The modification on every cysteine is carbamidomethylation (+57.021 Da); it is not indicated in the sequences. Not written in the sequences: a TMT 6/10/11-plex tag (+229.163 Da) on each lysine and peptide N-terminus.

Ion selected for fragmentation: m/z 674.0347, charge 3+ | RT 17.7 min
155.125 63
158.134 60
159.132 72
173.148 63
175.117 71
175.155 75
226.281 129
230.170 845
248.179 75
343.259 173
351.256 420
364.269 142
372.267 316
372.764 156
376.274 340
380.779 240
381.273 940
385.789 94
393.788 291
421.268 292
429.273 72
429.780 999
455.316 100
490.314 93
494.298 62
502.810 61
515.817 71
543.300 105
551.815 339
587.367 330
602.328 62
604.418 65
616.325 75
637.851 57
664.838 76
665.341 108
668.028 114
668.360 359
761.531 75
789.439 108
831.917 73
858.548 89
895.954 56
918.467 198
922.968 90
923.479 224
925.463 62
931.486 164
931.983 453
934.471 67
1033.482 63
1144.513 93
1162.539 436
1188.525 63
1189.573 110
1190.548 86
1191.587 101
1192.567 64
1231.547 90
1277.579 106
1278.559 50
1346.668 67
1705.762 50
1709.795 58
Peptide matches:
- KRN[+0.9840]EDEDSPNK 0.99
Molecular formula: C76[13C]12H145N20[15N]3O30; Calculated mass: 2019.0841 Da; Error: -0.9 ppm; Bonds covered: 8 of 10; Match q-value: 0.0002; Source protein: Large ribosomal subunit protein eL31 (RPL31, P62899); Observed mass: 2019.082 Da; Residues whose order the peaks leave open: K1-R2, D7-S8
Identified fragments:
m/z 429.78: b3^2
m/z 230.17: whole tag
m/z 1162.54: y8
m/z 668.36: p-NH3^3
m/z 376.27: y1
m/z 551.82: b5^2
m/z 587.37: y3
m/z 372.27: b2^2
m/z 421.27: b3-NH3^2
m/z 918.47: y6
m/z 668.03: p-H2O^3
m/z 665.34: b7-NH3^2
m/z 789.44: y5
m/z 1277.58: y9
m/z 543.30: b5-NH3^2
m/z 490.31: y2
m/z 1144.51: y8-H2O
m/z 858.55: b3
m/z 664.84: b7-H2O^2
m/z 1033.48: y7
m/z 494.30: b4^2

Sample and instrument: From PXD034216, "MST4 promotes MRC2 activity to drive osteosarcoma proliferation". The sample material stems from Homo sapiens. Sample conditions: strain: SaOS-2; material: osteosarcoma cells; tmt mix: MST4 overexpression and empty vector control, three replicates each. Proteolytic enzyme: trypsin. Mass spectrometer: Orbitrap Fusion. Fragmentation method: HCD.